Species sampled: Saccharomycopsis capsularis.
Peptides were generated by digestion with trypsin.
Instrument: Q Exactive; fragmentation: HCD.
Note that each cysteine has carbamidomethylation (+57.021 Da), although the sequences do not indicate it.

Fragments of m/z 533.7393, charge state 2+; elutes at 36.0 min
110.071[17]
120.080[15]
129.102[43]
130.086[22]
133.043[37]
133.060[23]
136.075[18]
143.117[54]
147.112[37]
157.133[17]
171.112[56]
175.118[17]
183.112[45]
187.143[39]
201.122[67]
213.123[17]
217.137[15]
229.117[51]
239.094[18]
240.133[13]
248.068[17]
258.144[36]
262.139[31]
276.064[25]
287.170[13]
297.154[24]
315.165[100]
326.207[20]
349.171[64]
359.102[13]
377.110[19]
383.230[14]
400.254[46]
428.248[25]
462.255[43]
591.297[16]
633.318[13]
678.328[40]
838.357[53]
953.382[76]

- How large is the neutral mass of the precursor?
  Multiplying (m/z − 1.00728) by 2 gives a neutral mass of 1065.464 Da.

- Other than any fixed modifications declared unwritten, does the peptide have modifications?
  None.

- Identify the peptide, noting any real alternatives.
  IDCSELSDK (99%)

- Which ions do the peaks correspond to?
  y1-H2O 129.102, y1-NH3 130.086, imm. C(cam) 133.043, y1 147.112, a2 201.122, b2 229.117, y2 262.139, y3 349.171, internal CSE-H2O 359.102, internal CSE 377.110, y4 462.255, y5 591.297, y6 678.328, y7 838.357, y8 953.382

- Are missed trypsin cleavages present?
  Missed cleavages: none.